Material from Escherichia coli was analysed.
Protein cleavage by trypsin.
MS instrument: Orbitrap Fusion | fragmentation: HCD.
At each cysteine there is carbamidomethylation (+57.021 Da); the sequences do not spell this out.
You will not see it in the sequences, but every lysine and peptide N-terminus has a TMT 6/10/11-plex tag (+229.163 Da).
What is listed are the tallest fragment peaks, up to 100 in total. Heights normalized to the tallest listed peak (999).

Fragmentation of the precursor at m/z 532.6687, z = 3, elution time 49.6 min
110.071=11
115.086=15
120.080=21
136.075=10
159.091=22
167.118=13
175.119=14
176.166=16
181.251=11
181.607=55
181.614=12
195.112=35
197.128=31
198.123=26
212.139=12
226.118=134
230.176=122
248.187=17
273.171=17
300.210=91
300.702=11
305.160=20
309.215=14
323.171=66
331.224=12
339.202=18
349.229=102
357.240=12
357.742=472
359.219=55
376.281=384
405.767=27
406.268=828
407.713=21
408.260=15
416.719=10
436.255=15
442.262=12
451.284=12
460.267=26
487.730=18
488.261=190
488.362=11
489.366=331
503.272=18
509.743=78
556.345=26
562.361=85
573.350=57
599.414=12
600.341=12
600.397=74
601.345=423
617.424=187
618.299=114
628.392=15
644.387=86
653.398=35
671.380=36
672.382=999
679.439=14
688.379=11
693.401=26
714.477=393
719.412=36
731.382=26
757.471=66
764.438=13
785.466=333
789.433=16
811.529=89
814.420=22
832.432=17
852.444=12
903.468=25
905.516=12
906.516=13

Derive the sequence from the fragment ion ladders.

The precursor at m/z 532.6687, charge 3+, has a neutral mass of 1594.984 Da.

y ions in order from the C-terminus, measured from water plus a proton (19.018):
y1 376.281: +357.263 = K(+229.16)
y2 489.366: +113.085 = L/I
y3 617.424: +128.058 = Q
y4 714.477: +97.053 = P
y5 811.529: +97.052 = P
MH+ exceeds the last y ion by 784.46, corresponding to an unassigned stretch

b series read N-terminus first; origin at a proton (1.007):
b1 359.219: +358.212 = E with the terminal +229.16
b2 488.261: +129.042 = E
b3 601.345: +113.084 = L/I
b4 672.382: +71.037 = A
b5 785.466: +113.084 = L/I

For the matched peptide, EELAIPPQIK, the calculated mass is 1594.970 Da. The masses do not tell L from I, so that choice is not read from the ladders.

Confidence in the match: very high, 99%
Identified fragments: y1 +K (376.281); y2 +I (489.366); y3 +Q (617.424); y3^2 (309.215); y4 +P (714.477); y4^2 (357.742); y5 +P (811.529); y5^2 (406.268); b1 +E (359.219); b2 +E (488.261); b3 +L (601.345); b4 +A (672.382); b5 +I (785.466); y3-H2O (599.414); y3-NH3 (600.397); y3-NH3^2 (300.702); y4-NH3^2 (349.229); a1 (331.224); a2 (460.267); a3 (573.350); a4 (644.387); a5 (757.471); PP-CO internal (167.118); PP internal (195.112)